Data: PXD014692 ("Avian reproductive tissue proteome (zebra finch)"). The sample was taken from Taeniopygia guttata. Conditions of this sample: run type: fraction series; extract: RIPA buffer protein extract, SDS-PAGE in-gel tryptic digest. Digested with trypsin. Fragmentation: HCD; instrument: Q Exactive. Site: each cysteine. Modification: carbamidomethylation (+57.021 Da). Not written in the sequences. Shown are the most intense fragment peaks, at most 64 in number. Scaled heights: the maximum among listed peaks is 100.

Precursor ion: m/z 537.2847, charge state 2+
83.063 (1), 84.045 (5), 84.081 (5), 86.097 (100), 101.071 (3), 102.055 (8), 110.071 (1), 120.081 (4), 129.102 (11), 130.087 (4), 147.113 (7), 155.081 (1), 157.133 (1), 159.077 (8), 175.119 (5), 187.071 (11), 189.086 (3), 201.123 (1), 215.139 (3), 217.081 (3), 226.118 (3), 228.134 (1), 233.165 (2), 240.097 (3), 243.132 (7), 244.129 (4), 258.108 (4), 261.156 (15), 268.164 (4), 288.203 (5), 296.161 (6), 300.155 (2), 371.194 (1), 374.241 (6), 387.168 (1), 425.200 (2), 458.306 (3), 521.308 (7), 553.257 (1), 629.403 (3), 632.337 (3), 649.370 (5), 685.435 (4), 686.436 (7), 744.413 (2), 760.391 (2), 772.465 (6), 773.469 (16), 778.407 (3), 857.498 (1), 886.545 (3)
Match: [Gln->pyro-Glu]-QALEQFINK
Probability: 0.99
Modified residues: cyclisation to pyroglutamate on the N-terminus
Calculated mass: 1072.5553 Da
Bonds covered: 6 of 8
Observed mass: 1072.555 Da
Peak identities: 84.045 (a1); 84.081 (immonium K-NH3); 86.097 (immonium L/I); 101.071 (immonium Q); 102.055 (immonium E); 120.081 (immonium F); 129.102 (y1-H2O); 130.087 (y1-NH3); 147.113 (y1); 155.081 (a2); 215.139 (int(LE-CO)); 228.134 (int(IN)); 240.097 (int(EQ-H2O)); 243.132 (int(LE)); 244.129 (y2-NH3); 258.108 (int(EQ)); 261.156 (y2); 268.164 (a3); 296.161 (b3); 371.194 (int(LEQ)); 374.241 (y3); 425.200 (b4); 521.308 (y4); 553.257 (b5); 632.337 (y5-NH3); 649.370 (y5); 760.391 (y6-H2O); 778.407 (y6)
Likely interfering peptide: DALSGGLGLLR (2+, m/z 536.31): 175.119 (y1); 187.071 (b2); 288.203 (y2); 300.155 (b3); 458.306 (y4); 685.435 (y7); 772.465 (y8)